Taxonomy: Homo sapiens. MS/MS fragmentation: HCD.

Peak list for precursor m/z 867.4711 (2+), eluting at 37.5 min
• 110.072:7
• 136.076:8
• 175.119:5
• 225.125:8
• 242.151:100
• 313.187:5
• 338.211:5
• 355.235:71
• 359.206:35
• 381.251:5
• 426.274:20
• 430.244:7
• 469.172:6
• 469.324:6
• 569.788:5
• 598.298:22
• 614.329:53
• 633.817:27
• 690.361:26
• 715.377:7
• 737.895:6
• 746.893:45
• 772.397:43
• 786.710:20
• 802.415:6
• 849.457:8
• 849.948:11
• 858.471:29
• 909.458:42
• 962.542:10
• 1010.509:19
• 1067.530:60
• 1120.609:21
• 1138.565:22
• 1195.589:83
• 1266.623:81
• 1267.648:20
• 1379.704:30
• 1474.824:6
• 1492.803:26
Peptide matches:
1) LQLLAGAGTHGTPSAPSR (confidence 99%)
Modified residues: none
Formula: C74H124N24O24
Intensity explained: 91%
From protein: Pleckstrin homology domain-containing family G member 5 (PLEKHG5, O94827)
Position in protein: 883-900
Neutral mass: 1732.928 Da
Peaks accounted for:
| m/z | ion |
|---|---|
| 242.151 | b2+ |
| 1195.589 | y13+ |
| 1266.623 | y14+ |
| 355.235 | b3+ |
| 1067.530 | y11+ |
| 614.329 | y6+ |
| 746.893 | y16++ |
| 772.397 | y8+ |
| 909.458 | y9+ |
| 359.206 | y3+ |
| 1379.704 | y15+ |
| 858.471 | precursor-H2O++ |
| 633.817 | y14++ |
| 690.361 | y15++ |
| 1492.803 | y16+ |
| 1138.565 | y12+ |
| 598.298 | y13++ |
| 1120.609 | b12+ |
| 426.274 | internal QLLA |
| 1010.509 | y10+ |
| 962.542 | b10+ |
| 225.125 | b2-NH3+ |
| 715.377 | y7+ |
| 430.244 | y4+ |
| 110.072 | immonium H |
| 737.895 | y16-H2O++ |
| 802.415 | y17-NH3++ |
| 338.211 | b3-NH3+ |
| 569.788 | y12++ |
| 313.187 | internal LAGA |
| 175.119 | y1+ |